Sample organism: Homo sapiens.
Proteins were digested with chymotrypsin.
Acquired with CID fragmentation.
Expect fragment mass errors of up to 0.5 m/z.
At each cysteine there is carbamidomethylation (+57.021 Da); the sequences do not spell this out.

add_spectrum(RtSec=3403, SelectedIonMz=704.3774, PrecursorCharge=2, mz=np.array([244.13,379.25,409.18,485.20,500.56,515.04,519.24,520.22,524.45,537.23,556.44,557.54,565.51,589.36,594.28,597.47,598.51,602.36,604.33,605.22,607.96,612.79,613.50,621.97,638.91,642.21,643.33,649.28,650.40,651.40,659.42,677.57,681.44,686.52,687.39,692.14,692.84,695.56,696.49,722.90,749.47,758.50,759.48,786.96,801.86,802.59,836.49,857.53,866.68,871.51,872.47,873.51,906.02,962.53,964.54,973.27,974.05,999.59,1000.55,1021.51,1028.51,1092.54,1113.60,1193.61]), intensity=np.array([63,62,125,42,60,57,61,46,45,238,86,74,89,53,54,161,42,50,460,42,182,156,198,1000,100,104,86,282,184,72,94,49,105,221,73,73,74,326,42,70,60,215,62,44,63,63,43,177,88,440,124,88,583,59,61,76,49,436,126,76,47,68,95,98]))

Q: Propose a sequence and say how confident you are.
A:
- TITAGSKVIQNEF - very high, 98%

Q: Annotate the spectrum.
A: 409.18 -> y3, 537.23 -> y4, 749.47 -> y6, 964.54 -> y8, 1021.51 -> y9, 1092.54 -> y10, 1193.61 -> y11, 597.47 -> y11(2+), 659.42 -> b7, 758.50 -> b8, 871.51 -> b9, 999.59 -> b10, 1113.60 -> b11, 621.97 -> b12(2+), 519.24 -> y4-H2O, 695.56 -> prec-H2O(2+), 759.48 -> b8 13C, 872.47 -> b9 13C, 1000.55 -> b10 13C